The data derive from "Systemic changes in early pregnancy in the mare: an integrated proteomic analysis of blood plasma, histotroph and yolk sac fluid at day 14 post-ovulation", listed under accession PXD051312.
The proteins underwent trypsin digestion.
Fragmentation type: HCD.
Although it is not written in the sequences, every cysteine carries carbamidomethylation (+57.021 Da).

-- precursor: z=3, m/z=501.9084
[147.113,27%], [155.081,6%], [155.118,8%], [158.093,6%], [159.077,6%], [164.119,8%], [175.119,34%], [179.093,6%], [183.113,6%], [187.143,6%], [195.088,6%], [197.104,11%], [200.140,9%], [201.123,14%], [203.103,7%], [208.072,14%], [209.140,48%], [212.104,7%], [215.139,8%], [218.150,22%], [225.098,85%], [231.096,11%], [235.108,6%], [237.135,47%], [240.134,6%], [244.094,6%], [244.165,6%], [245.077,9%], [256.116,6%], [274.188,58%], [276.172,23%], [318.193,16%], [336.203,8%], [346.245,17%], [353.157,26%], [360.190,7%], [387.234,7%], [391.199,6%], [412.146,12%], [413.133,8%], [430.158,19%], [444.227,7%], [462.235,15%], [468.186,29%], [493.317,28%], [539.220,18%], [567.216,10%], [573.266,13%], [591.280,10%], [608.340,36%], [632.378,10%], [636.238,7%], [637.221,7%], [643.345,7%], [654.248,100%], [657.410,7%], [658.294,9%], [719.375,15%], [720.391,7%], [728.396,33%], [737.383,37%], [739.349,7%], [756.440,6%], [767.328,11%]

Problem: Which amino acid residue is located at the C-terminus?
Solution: Lysine [K].

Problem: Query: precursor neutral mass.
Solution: The neutral mass is 1502.703 Da, from (m/z − 1.00728) × 3.

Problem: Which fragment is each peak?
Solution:
m/z 147.113: y1 +K
m/z 218.150: y2 +A
m/z 346.245: y3 +K
m/z 493.317: y4 +F
m/z 608.340: y5 +D
m/z 737.383: y6 +E
m/z 225.098: b2 +SH
m/z 353.157: b3 +Q
m/z 468.186: b4 +D
m/z 539.220: b5 +A
m/z 654.248: b6 +D
m/z 767.328: b7 +I
m/z 200.140: y2-H2O
m/z 201.123: y2-NH3
m/z 719.375: y6-H2O
m/z 360.190: y6-H2O++
m/z 636.238: b6-H2O
m/z 637.221: b6-NH3
m/z 197.104: a2
m/z 244.094: int QD
m/z 245.077: int ED
m/z 276.172: int FK
m/z 391.199: int DFK
m/z 430.158: int QDAD
m/z 462.235: int DFKA

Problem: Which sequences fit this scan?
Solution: SHQDADIEDFKAK
ID confidence: firm
Next best: none

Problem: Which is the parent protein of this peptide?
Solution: 78 kDa glucose-regulated protein-like protein (K9K429), residues 308 to 320; the same sequence is also encoded elsewhere (other genes: 1).

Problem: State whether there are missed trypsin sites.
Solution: 1; cleavage was missed after K11.